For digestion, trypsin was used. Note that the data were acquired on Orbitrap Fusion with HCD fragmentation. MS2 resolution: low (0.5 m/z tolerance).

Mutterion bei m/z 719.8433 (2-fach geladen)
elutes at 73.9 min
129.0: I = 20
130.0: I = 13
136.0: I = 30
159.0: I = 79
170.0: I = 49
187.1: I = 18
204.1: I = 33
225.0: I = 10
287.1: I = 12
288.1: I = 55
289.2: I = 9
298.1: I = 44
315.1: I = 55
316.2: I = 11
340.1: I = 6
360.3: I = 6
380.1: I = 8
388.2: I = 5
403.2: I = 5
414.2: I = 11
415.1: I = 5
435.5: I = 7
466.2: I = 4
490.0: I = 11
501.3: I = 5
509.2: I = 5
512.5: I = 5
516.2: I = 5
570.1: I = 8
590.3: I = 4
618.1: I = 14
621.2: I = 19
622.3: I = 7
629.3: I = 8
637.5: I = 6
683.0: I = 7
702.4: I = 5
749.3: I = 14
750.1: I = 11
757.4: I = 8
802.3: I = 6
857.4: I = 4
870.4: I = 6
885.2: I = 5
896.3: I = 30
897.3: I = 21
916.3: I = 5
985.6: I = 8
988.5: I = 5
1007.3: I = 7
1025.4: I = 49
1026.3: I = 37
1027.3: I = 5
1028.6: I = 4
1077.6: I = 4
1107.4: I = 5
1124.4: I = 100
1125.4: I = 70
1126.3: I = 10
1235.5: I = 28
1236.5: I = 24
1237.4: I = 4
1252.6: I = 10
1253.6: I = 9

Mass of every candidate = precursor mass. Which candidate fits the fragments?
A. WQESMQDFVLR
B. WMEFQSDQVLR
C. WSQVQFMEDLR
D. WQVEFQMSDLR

D fits best.

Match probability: 0.99
Assignments:
m/z 1124.4: y9
m/z 1125.4: y9 M+1
m/z 288.1: y2
m/z 315.1: b2
m/z 1025.4: y8
m/z 298.1: b2-NH3
m/z 1026.3: y8 M+1
m/z 896.3: y7
m/z 1235.5: y10-NH3
m/z 1236.5: y10-NH3 M+1
m/z 897.3: y7 M+1
m/z 621.2: y5
m/z 749.3: y6
m/z 287.1: a2
m/z 490.0: y4
m/z 414.2: b3
m/z 1252.6: y10
m/z 1253.6: y10 M+1
m/z 622.3: y5 M+1
m/z 1007.3: y8-H2O
m/z 403.2: y3
m/z 1107.4: y9-NH3